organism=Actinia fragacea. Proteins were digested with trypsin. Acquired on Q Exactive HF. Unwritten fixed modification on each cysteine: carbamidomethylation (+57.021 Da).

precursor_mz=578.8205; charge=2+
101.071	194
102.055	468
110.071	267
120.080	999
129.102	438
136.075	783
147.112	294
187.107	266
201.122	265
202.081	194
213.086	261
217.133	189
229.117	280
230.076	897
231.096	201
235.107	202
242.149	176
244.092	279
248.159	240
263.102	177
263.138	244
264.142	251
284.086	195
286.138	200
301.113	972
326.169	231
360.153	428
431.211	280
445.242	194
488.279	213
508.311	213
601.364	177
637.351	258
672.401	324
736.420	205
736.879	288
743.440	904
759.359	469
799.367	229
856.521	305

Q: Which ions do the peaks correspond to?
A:
mz,ion
129.102,y(1)-H2O
147.112,y(1)
202.081,a(2)
230.076,b(2)
284.086,b(3)-NH3
301.113,b(3)
488.279,y(4)
601.364,y(5)
672.401,y(6)
743.440,y(7)
856.521,y(8)

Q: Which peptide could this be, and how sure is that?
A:
1. NDAIAALNNLK (0.99)

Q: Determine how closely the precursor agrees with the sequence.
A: Error +1.4 ppm vs. calculated m/z 578.8197.

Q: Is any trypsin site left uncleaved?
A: None present.

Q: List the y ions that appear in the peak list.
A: y1, y4, y5, y6, y7 and y8.